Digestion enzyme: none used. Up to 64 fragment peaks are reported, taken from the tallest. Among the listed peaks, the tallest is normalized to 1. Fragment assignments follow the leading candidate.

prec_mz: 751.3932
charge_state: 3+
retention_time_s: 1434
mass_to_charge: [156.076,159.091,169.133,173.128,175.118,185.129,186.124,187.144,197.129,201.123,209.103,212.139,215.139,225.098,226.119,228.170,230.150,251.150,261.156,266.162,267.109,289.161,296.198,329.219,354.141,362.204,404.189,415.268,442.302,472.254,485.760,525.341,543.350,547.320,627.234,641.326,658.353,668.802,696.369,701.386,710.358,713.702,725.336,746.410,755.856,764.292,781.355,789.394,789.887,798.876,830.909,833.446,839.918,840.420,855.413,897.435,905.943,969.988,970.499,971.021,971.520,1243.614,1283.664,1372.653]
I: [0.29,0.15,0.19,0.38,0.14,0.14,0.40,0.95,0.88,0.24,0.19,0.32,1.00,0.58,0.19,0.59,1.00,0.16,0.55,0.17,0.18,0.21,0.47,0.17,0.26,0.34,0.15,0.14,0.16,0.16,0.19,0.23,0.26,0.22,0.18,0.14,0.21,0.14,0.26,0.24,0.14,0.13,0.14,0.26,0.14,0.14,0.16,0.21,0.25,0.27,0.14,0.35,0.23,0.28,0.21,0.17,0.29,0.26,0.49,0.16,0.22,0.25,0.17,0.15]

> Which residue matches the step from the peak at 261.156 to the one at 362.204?
The distance between the peaks is 101.048, which fits the residue mass of threonine (T), 101.048.

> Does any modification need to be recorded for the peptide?
No reportable modification.

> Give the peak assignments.
  261.156 y(2)
  362.204 y(3)
  547.320 y(5)
  746.410 y(7)
  833.446 y(8)
  970.499 y(9)
  485.760 y(9)²⁺
  1243.614 y(12)
  1372.653 y(13)
  798.876 y(15)²⁺
  855.413 y(16)²⁺
  905.943 y(17)²⁺
  969.988 y(18)²⁺
  713.702 y(20)³⁺
  215.139 b(2)
  442.302 b(4)
  543.350 b(5)
  710.358 b(13)²⁺
  789.394 b(15)²⁺
  658.353 y(6)-NH3
  897.435 y(17)-NH3²⁺
  197.129 b(2)-H2O
  296.198 b(3)-H2O
  525.341 b(5)-H2O
  187.144 a(2)
  173.128 internal TV-CO
  186.124 internal GK
  201.123 internal TV
  212.139 internal KT-H2O
  225.098 internal SH
  228.170 internal VK
  230.150 internal KT
  267.109 internal HE
  329.219 internal TVK
  354.141 internal SHE
  415.268 internal GKTK

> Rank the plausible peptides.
{"LTVKTISHESGEHSAQGKTKN": "99%"}